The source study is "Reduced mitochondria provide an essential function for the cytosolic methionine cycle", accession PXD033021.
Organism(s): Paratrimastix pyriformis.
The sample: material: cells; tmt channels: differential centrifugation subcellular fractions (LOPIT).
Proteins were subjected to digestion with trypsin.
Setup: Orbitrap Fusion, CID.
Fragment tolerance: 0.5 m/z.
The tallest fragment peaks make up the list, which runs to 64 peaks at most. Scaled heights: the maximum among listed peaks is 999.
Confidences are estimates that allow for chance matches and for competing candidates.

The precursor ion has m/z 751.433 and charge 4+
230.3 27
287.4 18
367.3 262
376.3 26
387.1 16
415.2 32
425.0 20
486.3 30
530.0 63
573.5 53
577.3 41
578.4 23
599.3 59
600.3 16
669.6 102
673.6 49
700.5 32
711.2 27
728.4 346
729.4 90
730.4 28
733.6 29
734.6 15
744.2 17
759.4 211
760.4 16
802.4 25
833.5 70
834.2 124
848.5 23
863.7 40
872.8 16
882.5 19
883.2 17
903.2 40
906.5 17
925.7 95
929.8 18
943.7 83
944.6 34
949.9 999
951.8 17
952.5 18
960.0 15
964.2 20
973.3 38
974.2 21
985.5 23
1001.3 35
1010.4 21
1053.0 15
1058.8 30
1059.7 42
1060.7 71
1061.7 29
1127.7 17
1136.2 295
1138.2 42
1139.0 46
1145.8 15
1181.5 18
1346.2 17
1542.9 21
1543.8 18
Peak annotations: 367.3 is y(2) 2+, 376.3 is y(1), 415.2 is b(2), 425.0 is y(3) 2+, 486.3 is b(3), 530.0 is y(5) 2+, 573.5 is y(6) 2+, 599.3 is b(4), 600.3 is b(4) isotope, 669.6 is b(10) 2+, 673.6 is y(13) 3+, 700.5 is a(5), 728.4 is b(5), 729.4 is b(5) isotope, 733.6 is y(2), 734.6 is y(2) isotope, 759.4 is y(15) 3+, 833.5 is y(10) 2+, 848.5 is y(3), 943.7 is y(4)-H2O, 964.2 is b(15)-H2O 2+, 973.3 is b(15) 2+, 985.5 is b(7), 1058.8 is y(5), 1138.2 is y(15) 2+
Ranking:
1. (tmt)-GQALEPC(cam)PVRPFYISPLDK(tmt)K(tmt) [almost certain, 99%]
PTMs: a TMT 6/10/11-plex tag on the N-terminus, carbamidomethylation on C7, a TMT 6/10/11-plex tag on K19 and a TMT 6/10/11-plex tag on K20
Calculated mass: 3001.7032 Da
Bond coverage: 11 of 19
Protein match: Fe-hydrogenase (PAPYR_6388, A0ABQ8UFD4)
Organism: Paratrimastix pyriformis
Precursor neutral mass: 3001.703 Da